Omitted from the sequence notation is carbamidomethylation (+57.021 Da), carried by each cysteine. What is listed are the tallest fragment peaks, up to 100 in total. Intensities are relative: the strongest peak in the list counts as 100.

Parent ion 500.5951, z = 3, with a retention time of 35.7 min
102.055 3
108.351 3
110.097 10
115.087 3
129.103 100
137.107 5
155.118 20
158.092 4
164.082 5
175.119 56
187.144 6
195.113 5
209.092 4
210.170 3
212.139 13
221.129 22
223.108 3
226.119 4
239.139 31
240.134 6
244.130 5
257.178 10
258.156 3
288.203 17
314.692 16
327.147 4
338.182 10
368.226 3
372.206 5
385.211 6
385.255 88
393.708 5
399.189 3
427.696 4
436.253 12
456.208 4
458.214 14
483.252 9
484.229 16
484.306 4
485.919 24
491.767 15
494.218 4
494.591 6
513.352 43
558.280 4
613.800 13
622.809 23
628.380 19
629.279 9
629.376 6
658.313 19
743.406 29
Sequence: [Delta:H(2)C(2)]-TKEDEKDDKPIR [highly likely]
Modifications: an acetaldehyde adduct on the N-terminus; Calculated monoisotopic mass: 1498.7627 Da; Precursor mass error: +0.5 ppm; Share of listed intensity explained: 57%; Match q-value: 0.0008; Source protein: 26S proteasome regulatory subunit 7 (PSMC2, P35998)
Identified fragments: 102.055 -> immonium E, 158.092 -> y1-NH3, 175.119 -> y1, 239.139 -> b2-NH3, 244.130 -> int KD, 257.178 -> y4²⁺, 288.203 -> y2, 314.692 -> y5²⁺, 368.226 -> y3-NH3, 372.206 -> y6²⁺, 385.211 -> b3, 385.255 -> y3, 427.696 -> b7-H2O²⁺, 436.253 -> y7²⁺, 456.208 -> int DDKP, 491.767 -> y8-H2O²⁺, 494.218 -> b8²⁺, 494.591 -> prec-H2O³⁺, 513.352 -> y4, 558.280 -> y9²⁺, 613.800 -> y10-H2O²⁺, 622.809 -> y10²⁺, 628.380 -> y5, 629.279 -> b5, 743.406 -> y6

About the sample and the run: Source organism: Homo sapiens. Formaldehyde cross-linking, lysis with bortezomib, anti-FLAG agarose pull-down, 3xFLAG peptide elution, decrosslinking in LDS buffer, short SDS-PAGE, in-gel trypsin digestion, LC-MS/MS on Q Exactive. The proteins had been digested by trypsin. Recorded with HCD fragmentation (instrument: Q Exactive).